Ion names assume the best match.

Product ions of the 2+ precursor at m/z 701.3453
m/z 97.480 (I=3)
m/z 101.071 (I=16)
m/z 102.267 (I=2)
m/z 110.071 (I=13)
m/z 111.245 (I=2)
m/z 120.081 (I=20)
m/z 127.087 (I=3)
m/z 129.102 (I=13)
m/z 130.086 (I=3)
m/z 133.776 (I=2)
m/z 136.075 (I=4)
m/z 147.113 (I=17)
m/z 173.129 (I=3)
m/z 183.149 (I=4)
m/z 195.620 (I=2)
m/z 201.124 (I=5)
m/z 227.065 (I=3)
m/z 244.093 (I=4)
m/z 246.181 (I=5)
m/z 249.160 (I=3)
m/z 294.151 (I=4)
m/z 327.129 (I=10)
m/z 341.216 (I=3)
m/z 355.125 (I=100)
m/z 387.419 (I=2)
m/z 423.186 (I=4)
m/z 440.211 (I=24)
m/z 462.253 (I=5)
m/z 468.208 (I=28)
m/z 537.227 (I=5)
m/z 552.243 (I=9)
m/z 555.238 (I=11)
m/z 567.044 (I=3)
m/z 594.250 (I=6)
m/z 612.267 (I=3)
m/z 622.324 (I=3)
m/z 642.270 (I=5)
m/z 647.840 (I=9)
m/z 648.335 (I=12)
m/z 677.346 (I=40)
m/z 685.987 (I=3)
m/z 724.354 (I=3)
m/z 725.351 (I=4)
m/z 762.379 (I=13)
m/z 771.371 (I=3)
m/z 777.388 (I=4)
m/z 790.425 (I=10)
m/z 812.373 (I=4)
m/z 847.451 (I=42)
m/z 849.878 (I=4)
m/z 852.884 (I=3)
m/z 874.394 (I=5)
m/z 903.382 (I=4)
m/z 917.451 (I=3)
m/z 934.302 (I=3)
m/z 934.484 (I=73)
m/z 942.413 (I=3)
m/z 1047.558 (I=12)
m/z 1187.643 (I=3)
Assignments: 101.071 (immonium Q), 129.102 (y1-H2O+), 130.086 (y1-NH3+), 147.113 (y1+), 173.129 (internal IS-CO), 201.124 (internal IS), 227.065 (b2+), 244.093 (internal DQ), 246.181 (y2+), 327.129 (a3+), 355.125 (b3+), 440.211 (a4+), 462.253 (y4+), 468.208 (b4+), 537.227 (b5-H2O+), 555.238 (b5+), 594.250 (b6-H2O+), 612.267 (b6+), 677.346 (y6+), 725.351 (b7+), 790.425 (y7+), 812.373 (b8+), 847.451 (y8+), 917.451 (y9-NH3+), 934.484 (y9+), 1047.558 (y10+)
Top candidate: (pyro)-QDQISGLSQSEVK, almost certain
PTMs: cyclisation to pyroglutamate on the N-terminus
Elemental formula: C58H96N16O24
Source protein: Protein SCAF11 (SCAF11, Q99590)
Taxon: Homo sapiens
Observed mass: 1400.676 Da
Residues whose order the peaks leave open: Q1-D2, S10-E11

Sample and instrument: The sample under study is from Homo sapiens. Recorded for this sample: strain: U2OS; treatment: hydroxyurea; time: 2 h; extract: His10-SUMO-2 conjugate purification (denaturing). Digestion was done with trypsin. Note that fragmentation was by HCD.